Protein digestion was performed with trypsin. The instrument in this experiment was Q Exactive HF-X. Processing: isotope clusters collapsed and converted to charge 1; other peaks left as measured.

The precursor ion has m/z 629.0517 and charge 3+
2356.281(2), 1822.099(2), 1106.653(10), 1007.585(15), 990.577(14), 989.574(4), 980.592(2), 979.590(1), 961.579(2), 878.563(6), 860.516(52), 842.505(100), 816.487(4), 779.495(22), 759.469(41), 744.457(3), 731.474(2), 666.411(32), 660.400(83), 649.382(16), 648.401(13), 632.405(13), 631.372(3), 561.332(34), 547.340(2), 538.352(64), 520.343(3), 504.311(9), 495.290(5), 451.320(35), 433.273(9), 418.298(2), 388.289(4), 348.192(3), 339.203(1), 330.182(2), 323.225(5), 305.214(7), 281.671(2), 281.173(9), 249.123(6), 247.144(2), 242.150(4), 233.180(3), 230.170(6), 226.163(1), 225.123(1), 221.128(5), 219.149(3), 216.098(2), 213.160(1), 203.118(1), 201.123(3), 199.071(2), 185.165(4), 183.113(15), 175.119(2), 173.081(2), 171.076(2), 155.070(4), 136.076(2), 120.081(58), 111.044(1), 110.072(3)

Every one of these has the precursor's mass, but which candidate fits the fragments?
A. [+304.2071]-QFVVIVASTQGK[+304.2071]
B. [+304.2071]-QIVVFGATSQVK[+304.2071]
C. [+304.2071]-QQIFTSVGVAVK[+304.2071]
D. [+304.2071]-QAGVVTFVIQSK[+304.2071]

D; [+304.2071]-QAGVVTFVIQSK[+304.2071]. Matched b and y ion counts: 3 for A, 3 for B, 4 for C and 14 for D.

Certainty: very high
Peaks accounted for: immonium F 120.081, int. VT-H2O 183.113, int. VI-CO 185.165, int. VT 201.123, int. VI 213.160, int. QS 216.098, int. FV-CO 219.149, int. TF-CO 221.128, y_1²⁺ 226.163, int. IQ 242.150, int. FV 247.144, int. TF 249.123, intact tag 305.214, int. VTF-H2O 330.182, int. VTF 348.192, b_1 433.273, y_1 451.320, b_2 504.311, y_2-H2O 520.343, y_2 538.352, b_3 561.332, a_4 632.405, y_3-H2O 648.401, y_3-NH3 649.382, b_4 660.400, y_3 666.411, a_5 731.474, b_5 759.469, y_4 779.495, b_6-H2O 842.505, b_6 860.516, y_5 878.563, a_7 979.590, a_7 13C 980.592, b_7-H2O 989.574, b_7 1007.585, b_8 1106.653